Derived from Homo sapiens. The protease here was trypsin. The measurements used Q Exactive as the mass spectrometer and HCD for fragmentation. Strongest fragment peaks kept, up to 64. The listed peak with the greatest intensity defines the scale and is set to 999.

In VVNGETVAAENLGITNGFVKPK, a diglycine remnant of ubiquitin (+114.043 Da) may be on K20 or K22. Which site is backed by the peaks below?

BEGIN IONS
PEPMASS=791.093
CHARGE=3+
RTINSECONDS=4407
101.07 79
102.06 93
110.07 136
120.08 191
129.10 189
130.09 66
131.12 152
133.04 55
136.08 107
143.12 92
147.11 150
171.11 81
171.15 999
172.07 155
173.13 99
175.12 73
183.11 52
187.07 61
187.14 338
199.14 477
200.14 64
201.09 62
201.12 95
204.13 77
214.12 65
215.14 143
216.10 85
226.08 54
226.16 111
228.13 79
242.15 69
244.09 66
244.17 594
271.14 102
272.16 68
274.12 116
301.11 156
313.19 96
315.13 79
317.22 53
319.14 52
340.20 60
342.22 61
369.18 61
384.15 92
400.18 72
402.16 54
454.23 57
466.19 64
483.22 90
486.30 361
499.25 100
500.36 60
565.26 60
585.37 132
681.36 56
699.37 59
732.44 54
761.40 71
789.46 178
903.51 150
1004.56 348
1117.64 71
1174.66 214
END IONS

y1 at 147.11 and y2 at 244.17 can be matched with the modification on K20, but not with it on K22. Site: K20. Peptide: VVNGETVAAENLGITNGFVK[GG]PK.

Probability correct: 99%
Peak identities: 102.06 immonium E; 120.08 immonium F; 129.10 y1-H2O; 130.09 y1-NH3; 143.12 internal VA-CO; 147.11 y1; 171.11 internal VA; 171.15 a2; 172.07 internal NG; 173.13 internal TV-CO; 183.11 internal TV-H2O; 187.07 internal GE; 187.14 internal IT-CO; 199.14 b2; 200.14 internal NL-CO; 201.09 internal AE; 201.12 internal TV; 214.12 internal VN; 215.14 internal IT; 216.10 internal TN; 226.08 internal EN-H2O; 226.16 y2-H2O; 228.13 internal NL; 242.15 internal VAA; 244.09 internal EN; 244.17 y2; 271.14 internal VNG; 272.16 internal TVA; 301.11 internal NGE; 313.19 b3; 315.13 internal AEN; 319.14 internal NGF; 340.20 internal K[GG]P; 342.22 internal VK[GG]; 400.18 internal VNGE; 402.16 internal NGET; 486.30 y3; 499.25 b5; 585.37 y4; 681.36 b7-H2O; 699.37 b7; 732.44 y5; 789.46 y6; 903.51 y7; 1004.56 y8; 1117.64 y9; 1174.66 y10